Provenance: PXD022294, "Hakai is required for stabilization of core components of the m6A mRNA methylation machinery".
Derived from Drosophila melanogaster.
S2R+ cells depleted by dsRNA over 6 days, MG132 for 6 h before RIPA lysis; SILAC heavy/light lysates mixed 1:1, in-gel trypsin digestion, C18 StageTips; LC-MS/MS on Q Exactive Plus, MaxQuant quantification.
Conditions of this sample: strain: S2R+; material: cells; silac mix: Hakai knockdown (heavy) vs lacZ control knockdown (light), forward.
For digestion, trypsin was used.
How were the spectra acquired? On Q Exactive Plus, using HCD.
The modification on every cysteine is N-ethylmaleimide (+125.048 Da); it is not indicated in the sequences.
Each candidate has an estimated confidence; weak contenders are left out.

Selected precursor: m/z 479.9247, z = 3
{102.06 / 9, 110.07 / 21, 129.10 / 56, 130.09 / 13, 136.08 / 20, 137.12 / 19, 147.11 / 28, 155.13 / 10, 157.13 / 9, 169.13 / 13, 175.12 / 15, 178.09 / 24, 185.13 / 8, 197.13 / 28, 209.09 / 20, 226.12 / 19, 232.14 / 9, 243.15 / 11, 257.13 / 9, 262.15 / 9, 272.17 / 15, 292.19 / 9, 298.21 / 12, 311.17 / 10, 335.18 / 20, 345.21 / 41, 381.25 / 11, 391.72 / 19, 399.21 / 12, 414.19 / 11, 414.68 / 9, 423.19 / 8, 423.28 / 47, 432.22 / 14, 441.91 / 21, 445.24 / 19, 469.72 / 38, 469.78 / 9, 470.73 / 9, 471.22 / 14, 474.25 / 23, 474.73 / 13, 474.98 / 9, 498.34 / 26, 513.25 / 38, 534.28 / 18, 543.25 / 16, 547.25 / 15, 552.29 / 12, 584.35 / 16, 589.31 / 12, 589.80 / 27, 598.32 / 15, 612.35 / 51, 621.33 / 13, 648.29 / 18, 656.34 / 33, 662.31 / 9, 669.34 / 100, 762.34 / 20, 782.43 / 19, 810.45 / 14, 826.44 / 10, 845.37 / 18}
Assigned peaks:
y1: 175.12
y2: 262.15
y3: 399.21
y4: 513.25
y4 2+: 257.13
y6: 669.34
y6 2+: 335.18
y7: 782.43
y7 2+: 391.72
y10 2+: 534.28
y11 2+: 598.32
y12 3+: 441.91
b2: 243.15
b5: 543.25
b6: 656.34
b8: 826.44
y11-H2O 2+: 589.31
y11-NH3 2+: 589.80
b2-NH3: 226.12
precursor-NH3 3+: 474.25
imm. H: 110.07
Interpretation: NKQGDIIGVNHSR
Reliability: near certain
Modified residues: none
Elemental formula: C59H100N22O20
Calculated mass: 1436.7484 Da
Taxon: Drosophila melanogaster
Order not fixed by the main ion series: G4-D5